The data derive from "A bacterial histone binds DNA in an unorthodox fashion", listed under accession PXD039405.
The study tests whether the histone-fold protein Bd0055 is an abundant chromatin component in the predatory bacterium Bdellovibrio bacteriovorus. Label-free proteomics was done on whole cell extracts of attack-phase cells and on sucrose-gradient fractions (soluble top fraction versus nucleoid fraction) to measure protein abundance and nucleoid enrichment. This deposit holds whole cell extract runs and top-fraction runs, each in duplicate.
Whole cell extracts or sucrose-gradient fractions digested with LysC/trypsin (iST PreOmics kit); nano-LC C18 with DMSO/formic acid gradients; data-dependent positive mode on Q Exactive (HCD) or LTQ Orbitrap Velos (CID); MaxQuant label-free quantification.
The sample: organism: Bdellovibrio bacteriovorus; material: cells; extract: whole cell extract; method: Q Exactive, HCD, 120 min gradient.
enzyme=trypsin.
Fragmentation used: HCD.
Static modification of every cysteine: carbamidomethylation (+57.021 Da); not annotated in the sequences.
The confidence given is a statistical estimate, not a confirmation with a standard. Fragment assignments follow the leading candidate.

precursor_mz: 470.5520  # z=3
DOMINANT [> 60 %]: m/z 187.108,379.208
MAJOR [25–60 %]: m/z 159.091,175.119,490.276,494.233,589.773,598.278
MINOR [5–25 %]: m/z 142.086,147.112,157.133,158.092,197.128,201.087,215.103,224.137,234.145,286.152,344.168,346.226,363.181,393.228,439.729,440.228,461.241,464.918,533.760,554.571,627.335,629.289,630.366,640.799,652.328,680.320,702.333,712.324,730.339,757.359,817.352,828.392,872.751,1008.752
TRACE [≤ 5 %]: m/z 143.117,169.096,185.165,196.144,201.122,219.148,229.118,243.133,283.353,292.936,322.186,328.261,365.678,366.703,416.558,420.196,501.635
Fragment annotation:
- 158.09: y1-NH3
- 159.09: imm(W)
- 175.12: y1
- 187.11: a2
- 201.12: internal VE-CO
- 215.10: b2
- 229.12: internal VE
- 286.15: internal ER
- 322.19: y2
- 365.68: b6++
- 379.21: y3
- 494.23: y4
- 533.76: y8++
- 589.77: y9-NH3++
- 598.28: y9++
- 629.29: b5
- 680.32: y5
- 712.32: b6-H2O
- 730.34: b6
Ranked matches:
- DVERETWDGFR - confident
Theoretical neutral mass: 1408.6371 Da
Mass error: -2.1 ppm
Share of listed intensity explained: 60%
Bond coverage: 8 of 10
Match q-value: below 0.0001
Source protein: Xaa-Pro aminopeptidase (B9G79_17310, A0A1Z3NCK7)
Position in protein: 83-93
Protein's organism: Bdellovibrio bacteriovorus
Neutral mass: 1408.634 Da
Stretches of unproven order: D1-V2, R4-E5